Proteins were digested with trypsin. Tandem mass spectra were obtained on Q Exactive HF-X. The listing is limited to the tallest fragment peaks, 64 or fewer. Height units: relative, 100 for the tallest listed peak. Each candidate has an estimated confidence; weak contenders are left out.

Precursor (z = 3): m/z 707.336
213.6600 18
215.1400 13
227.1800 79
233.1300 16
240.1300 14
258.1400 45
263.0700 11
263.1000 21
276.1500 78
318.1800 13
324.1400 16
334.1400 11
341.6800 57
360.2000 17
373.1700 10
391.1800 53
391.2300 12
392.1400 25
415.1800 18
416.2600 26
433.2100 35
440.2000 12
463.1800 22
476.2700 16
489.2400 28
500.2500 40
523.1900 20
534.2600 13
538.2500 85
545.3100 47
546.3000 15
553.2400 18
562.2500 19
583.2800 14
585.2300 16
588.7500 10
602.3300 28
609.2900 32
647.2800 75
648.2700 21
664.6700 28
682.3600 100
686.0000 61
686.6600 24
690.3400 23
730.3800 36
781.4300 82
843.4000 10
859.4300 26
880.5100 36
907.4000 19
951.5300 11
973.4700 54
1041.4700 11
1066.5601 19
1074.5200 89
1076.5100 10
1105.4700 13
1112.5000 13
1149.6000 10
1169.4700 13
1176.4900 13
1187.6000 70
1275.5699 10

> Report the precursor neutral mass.
In daltons, 2118.986, from (m/z − 1.00728) × 3.

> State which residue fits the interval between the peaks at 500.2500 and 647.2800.
The gap amounts to 147.0300; the matching residue is methionine (M) with oxidation at residue mass 147.0354.

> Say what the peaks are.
{"324.1400": "b5++", "341.6800": "y5++", "416.2600": "y3", "476.2700": "y8++", "500.2500": "b4", "545.3100": "y4", "583.2800": "b5-CH4SO", "585.2300": "b9++", "647.2800": "b5", "682.3600": "y5", "686.0000": "parent-CH4SO+++", "781.4300": "y6", "843.4000": "b7-CH4SO", "880.5100": "y7", "907.4000": "b7", "951.5300": "y8", "1066.5601": "y9", "1149.6000": "y10-CH4SO", "1169.4700": "b9", "1176.4900": "b10-CH4SO", "1275.5699": "b11-CH4SO"}

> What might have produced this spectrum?
DRLDM(ox)PYM(ox)DAVVHEIQR
Match confidence: firm

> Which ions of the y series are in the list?
y3, y4, y5, y6, y7, y8 and y9.

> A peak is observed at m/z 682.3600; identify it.
m/z: 682.3600 | Ion: y5 | Description: the last 5 residues (HEIQR), charge 1+

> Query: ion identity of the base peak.
The ion at m/z 682.3600 is y5, corresponding to the last 5 residues (HEIQR), charge 1+.